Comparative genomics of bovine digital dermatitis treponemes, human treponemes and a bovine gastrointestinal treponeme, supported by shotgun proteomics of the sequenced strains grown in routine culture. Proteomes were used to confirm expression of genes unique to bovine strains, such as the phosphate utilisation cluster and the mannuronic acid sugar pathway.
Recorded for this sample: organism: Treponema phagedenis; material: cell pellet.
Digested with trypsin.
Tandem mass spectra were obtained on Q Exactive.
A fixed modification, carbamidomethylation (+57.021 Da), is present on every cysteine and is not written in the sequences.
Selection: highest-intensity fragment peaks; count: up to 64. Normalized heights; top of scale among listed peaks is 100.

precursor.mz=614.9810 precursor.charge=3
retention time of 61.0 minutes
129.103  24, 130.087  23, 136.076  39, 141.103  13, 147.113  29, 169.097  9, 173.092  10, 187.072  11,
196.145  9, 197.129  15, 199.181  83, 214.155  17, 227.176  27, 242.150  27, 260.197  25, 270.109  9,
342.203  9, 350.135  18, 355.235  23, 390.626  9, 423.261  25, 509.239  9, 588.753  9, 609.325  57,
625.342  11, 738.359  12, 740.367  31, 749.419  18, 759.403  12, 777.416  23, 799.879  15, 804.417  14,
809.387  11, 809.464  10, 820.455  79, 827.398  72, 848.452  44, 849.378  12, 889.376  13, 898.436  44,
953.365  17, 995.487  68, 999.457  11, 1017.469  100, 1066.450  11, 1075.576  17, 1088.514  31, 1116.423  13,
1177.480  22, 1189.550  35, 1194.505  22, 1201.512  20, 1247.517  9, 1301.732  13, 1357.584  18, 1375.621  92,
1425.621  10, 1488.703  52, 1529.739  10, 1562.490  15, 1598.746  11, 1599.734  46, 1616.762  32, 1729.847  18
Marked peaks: 147.113 y1; 260.197 y2; 423.261 y3; 609.325 y5; 740.367 y6; 827.398 y7; 898.436 y8; 995.487 y9; 1375.621 y13; 1488.703 y14; 1616.762 y15; 1729.847 y16; 227.176 b2; 355.235 b3; 777.416 b7; 848.452 b8; 129.103 y1-H2O; 130.087 y1-NH3; 809.387 y7-H2O; 1598.746 y15-H2O; 1599.734 y15-NH3; 799.879 y15-H2O^2+; 759.403 b7-H2O; 199.181 a2; 749.419 a7; 820.455 a8; 141.103 AP-CO internal; 169.097 AP internal; 173.092 TA internal; 187.072 GE internal; 214.155 LQ-CO internal; 242.150 LQ internal; 350.135 GEY internal; 136.076 imm Y
Ranking:
  ILQLGETAPASMGEYLK and a sodium ion in place of a proton (+21.982 Da), position not fixed by the fragments | high, 90%
Protein: Antigen TyF1 (FUT82_14230, A0A0B7GSH7); Location: 59-75